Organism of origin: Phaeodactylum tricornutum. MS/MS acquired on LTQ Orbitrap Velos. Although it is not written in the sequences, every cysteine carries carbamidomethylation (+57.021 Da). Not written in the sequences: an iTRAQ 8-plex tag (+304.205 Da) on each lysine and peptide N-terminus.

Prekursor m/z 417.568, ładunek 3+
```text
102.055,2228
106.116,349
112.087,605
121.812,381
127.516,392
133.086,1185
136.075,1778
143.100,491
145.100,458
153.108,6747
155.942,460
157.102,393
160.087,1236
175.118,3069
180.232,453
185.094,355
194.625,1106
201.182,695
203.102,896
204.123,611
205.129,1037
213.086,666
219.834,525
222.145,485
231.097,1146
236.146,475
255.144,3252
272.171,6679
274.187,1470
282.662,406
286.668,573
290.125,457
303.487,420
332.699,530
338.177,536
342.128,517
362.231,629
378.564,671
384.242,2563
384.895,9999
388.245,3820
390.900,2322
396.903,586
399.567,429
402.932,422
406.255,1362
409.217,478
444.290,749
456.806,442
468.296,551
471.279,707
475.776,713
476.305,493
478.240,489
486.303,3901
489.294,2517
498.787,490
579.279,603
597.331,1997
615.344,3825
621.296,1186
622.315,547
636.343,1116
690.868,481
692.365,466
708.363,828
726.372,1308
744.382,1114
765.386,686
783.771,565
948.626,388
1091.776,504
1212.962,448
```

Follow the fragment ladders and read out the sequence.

Precursor m/z = 417.568, charge = 3+, neutral mass = 1249.682 Da.

From the C-terminus, the y series, with water plus one proton (19.018) as its origin:
y1 175.118: +156.100 = R
y2 272.171: +97.053 = P
y4 486.303: +214.132 = a gap that could be L/I + T
y5 615.344: +129.041 = E
y6 744.382: +129.038 = E
Remainder from the last y ion to MH+: 506.31 = a gap consistent with T + T, after taking off the terminal +304.21

Stepping through the b ions from the N-terminus, beginning from a proton (1.007):
b1 406.255: +405.248 = T with the terminal +304.21
b3 636.343: +230.088 = a gap that could be E + T
b4 765.386: +129.043 = E

Across the two ladders, b 406.255 to the complement of y 744.382: 101.06 = T

Combined: TTEE<gap 214.132>PR. These steps give only the mass of each gap.

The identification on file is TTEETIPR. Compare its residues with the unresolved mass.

214.132: TI, 214.132 by calculation
Whole peptide: calculated 1249.682 Da, measured 1249.682.

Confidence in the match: 0.99
Interpreted peaks: 102.06 immonium E | 112.09 immonium R-NH3 | 175.12 y1+ | 255.14 y2-NH3+ | 272.17 y2+ | 406.26 b1+ | 468.30 y4-H2O+ | 486.30 y4+ | 489.29 b2-H2O+ | 597.33 y5-H2O+ | 615.34 y5+ | 636.34 b3+ | 726.37 y6-H2O+ | 744.38 y6+ | 765.39 b4+